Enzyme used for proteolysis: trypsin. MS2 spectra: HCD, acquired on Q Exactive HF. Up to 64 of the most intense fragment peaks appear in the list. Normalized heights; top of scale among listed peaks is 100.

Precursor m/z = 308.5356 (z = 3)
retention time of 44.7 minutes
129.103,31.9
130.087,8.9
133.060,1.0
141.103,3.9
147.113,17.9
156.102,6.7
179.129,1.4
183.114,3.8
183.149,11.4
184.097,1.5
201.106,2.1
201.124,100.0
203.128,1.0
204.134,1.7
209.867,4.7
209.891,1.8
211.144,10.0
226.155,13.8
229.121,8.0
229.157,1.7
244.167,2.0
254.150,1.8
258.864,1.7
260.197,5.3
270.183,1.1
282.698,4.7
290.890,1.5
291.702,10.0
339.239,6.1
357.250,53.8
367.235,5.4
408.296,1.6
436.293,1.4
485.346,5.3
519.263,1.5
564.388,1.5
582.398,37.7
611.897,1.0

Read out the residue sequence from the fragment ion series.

The uncharged mass of the precursor at m/z 308.5356 (3+) is 922.585 Da.

y series, read from the C-terminus, beginning at water plus a proton (19.018):
y1 147.113: +128.095 = K
y2 260.197: +113.084 = L/I
y3 357.250: +97.053 = P
y4 485.346: +128.096 = K
y5 582.398: +97.052 = P
Step from the final y ion to the whole peptide (MH+): 341.19 = a gap, not read here

The steps fix (341.19 Da)PKPLK, where a mass stands for residues that they leave open. Any L could be I.

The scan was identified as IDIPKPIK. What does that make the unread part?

The gap of 341.19 is IDI, calculated 341.195.
Calculated mass 922.585 Da; observed 922.585 Da.

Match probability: 0.99
Marked peaks: 147.113 (y1+), 260.197 (y2+), 357.250 (y3+), 179.129 (y3++), 485.346 (y4+), 582.398 (y5+), 291.702 (y5++), 229.121 (b2+), 129.103 (y1-H2O+), 130.087 (y1-NH3+), 339.239 (y3-H2O+), 201.124 (a2+), 183.149 (IP-CO internal), 211.144 (IP internal), 226.155 (PK internal), 436.293 (IPKP internal)